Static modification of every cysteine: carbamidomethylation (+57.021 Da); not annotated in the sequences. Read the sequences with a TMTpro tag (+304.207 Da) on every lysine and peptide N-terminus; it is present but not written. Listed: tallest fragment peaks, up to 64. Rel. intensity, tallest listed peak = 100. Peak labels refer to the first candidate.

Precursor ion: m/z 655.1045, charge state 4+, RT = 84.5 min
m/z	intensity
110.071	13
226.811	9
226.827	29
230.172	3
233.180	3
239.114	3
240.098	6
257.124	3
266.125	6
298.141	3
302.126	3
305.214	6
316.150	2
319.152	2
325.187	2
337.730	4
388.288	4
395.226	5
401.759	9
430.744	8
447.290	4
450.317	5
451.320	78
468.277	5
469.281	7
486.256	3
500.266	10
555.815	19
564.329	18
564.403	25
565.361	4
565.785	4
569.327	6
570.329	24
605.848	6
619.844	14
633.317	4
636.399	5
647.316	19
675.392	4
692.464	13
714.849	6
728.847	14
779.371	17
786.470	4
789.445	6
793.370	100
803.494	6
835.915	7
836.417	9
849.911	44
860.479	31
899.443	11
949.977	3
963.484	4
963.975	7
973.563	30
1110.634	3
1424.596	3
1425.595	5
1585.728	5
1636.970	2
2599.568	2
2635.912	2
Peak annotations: y1 +K 451.320, y2 +I 564.403, y3 +Q 692.464, b1 +Y 468.277, b5++ 500.266, b6++ +M 565.785, b7++ +Y 647.316, b8++ +Y 728.847, b9 +E 1585.728, b9++ 793.370, b10++ +L 849.911, b11++ +V 899.443, y4-NH3 803.494, internal-QQ 257.124, cleaved tag 305.214
Peptide call: YYRPDMYYELVQQIK
Confidence in the match: 99%
Other possibilities: none close
Modified residues: only the fixed ones | Molecular formula: C110[13C]14H187N23[15N]4O32S | Calculated mass: 2616.3907 Da | Explained intensity: 47% | Protein match: GTP pyrophosphokinase (Bd1570, Q6MMQ6) | Species: Bdellovibrio bacteriovorus | Order taken from the database: Y2-D5

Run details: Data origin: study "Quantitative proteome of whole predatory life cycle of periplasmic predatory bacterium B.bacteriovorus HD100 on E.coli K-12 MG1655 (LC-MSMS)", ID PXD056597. Sample species: Bdellovibrio bacteriovorus HD100. The sample: strain: HD100 and K-12 MG1655; material: cell pellet; genotype: wild type; medium: Ca/HEPES buffer. Proteins were cut into peptides with trypsin. Instrument used: Orbitrap Fusion Lumos.